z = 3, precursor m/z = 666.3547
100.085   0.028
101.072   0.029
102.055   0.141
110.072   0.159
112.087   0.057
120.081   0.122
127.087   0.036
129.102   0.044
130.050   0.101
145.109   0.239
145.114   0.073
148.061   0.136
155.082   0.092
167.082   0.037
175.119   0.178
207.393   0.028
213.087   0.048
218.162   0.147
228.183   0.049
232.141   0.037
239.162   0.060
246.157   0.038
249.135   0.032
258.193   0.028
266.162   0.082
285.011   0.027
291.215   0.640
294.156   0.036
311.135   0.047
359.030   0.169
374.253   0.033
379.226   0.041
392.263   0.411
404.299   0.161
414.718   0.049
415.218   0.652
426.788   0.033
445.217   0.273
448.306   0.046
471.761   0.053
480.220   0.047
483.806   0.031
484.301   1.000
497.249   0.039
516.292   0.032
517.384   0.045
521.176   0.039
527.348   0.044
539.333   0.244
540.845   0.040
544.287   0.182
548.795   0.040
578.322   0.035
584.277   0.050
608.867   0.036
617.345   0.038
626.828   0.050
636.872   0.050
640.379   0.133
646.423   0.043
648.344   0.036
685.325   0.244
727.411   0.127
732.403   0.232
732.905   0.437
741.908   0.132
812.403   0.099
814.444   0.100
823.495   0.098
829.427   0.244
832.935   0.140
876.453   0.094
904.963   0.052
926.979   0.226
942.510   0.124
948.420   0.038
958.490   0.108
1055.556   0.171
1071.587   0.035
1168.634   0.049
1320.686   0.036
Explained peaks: 112.087 [imm(R-NH3)], 120.081 [imm(F)], 145.109 [cleaved tag], 218.162 [a1], 246.157 [b1], 291.215 [y1], 374.253 [y2-H2O], 392.263 [y2], 415.218 [b7++], 471.761 [b8++], 497.249 [internal PGRAD], 539.333 [y3], 548.795 [b10++], 626.828 [b12-H2O++], 640.379 [y4], 727.411 [y5], 812.403 [b7-NH3], 814.444 [y6], 829.427 [b7], 832.935 [y15++], 876.453 [y16++], 942.510 [b8], 958.490 [y8], 1055.556 [y9], 1168.634 [y10]
Top hit: [iTRAQ4plex]-TSPGRADLPGSSSTFTK[iTRAQ4plex]
Reliability: 99%
Mods: an iTRAQ 4-plex tag on the N-terminus and an iTRAQ 4-plex tag on K17
Chemical formula: C80[13C]6H141N23[15N]2O29
Theoretical neutral mass: 1996.0469 Da
Error: -2.3 ppm
From protein: Sorbin and SH3 domain-containing protein 2 (Sorbs2, Q3UTJ2)
Order not fixed by the main ion series: P3-D7

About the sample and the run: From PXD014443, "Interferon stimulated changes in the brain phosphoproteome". In terms of species, the sample is from Mus musculus. Sample conditions: material: primary astrocytes; extract: singly phosphorylated peptides; fraction: 2. Protein digestion was performed with trypsin. Acquisition was done on Q Exactive.